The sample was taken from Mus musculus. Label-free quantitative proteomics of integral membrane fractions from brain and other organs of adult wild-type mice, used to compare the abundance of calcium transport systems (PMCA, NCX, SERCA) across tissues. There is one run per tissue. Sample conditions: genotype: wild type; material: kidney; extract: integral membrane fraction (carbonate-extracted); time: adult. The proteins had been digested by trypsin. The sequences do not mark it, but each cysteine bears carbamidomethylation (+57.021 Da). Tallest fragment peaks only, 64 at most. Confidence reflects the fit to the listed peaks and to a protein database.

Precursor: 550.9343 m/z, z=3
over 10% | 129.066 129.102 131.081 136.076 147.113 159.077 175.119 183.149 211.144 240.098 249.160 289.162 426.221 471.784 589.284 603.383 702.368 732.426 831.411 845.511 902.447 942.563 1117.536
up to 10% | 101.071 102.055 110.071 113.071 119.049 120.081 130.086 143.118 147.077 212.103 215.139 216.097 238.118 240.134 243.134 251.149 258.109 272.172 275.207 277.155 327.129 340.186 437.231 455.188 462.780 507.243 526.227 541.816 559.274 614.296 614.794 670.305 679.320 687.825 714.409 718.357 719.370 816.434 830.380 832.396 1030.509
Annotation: 175.119 [y1], 289.162 [y2], 426.221 [y3], 589.284 [y4], 702.368 [y5], 831.411 [y6], 902.447 [y7], 1030.509 [y8], 1117.536 [y9], 559.274 [y9^2], 687.825 [y11^2], 277.155 [b2], 507.243 [y8-17^2], 614.296 [y10-18^2], 614.794 [y10-17^2], 249.160 [a2], 215.139 [internal IE-28], 216.097 [internal QS], 240.098 [internal EQ-18], 243.134 [internal IE], 258.109 [internal EQ], 101.071 [immonium Q], 102.055 [immonium E], 110.071 [immonium H], 136.076 [immonium Y]
Best hit: YIEQSQAEIYHNR (prob. 0.99)
Elemental formula: C72H107N21O24
Calculated mass: 1649.7798 Da
Matched intensity: 48%
Bond coverage: 10 of 12
Protein match: Complex I assembly factor TIMMDC1, mitochondrial (Timmdc1, Q8BUY5)
Position in protein: 104-116
Taxon: Mus musculus
Order taken from the database: Y1-I2, E3-Q4